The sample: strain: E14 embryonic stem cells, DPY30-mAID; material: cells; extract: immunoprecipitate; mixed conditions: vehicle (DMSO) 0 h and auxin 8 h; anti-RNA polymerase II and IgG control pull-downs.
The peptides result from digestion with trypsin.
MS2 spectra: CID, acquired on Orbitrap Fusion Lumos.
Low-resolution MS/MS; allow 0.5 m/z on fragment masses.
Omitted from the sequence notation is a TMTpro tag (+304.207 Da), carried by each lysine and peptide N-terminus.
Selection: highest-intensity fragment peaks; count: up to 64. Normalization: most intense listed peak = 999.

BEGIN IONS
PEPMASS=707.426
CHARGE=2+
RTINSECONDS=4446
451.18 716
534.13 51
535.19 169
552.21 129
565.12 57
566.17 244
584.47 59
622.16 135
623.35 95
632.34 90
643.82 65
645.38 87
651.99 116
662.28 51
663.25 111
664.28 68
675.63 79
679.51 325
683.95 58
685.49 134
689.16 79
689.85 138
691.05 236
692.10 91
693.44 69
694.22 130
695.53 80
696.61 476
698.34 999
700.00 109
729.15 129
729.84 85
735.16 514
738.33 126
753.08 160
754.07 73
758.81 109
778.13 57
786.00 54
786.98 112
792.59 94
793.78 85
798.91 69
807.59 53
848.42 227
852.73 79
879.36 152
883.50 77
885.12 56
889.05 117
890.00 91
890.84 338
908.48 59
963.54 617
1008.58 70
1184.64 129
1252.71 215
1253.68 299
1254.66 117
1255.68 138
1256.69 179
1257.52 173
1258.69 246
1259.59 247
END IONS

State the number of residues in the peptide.
7 residues in total.

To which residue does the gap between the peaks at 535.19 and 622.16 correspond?
The step is 86.97; serine (S) has residue mass 87.03 and matches it.

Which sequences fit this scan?
TESILDK
Confidence in the match: almost certain, 99%
Other contenders: none close

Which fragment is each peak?
y(1) at 451.18, b(2) at 535.19, y(2) at 566.17, b(3) at 622.16, y(3)-NH3 at 662.28, p-H2O^2+ at 698.34, b(4) at 735.16, b(5) at 848.42, y(5) at 879.36, b(6) at 963.54, y(6) at 1008.58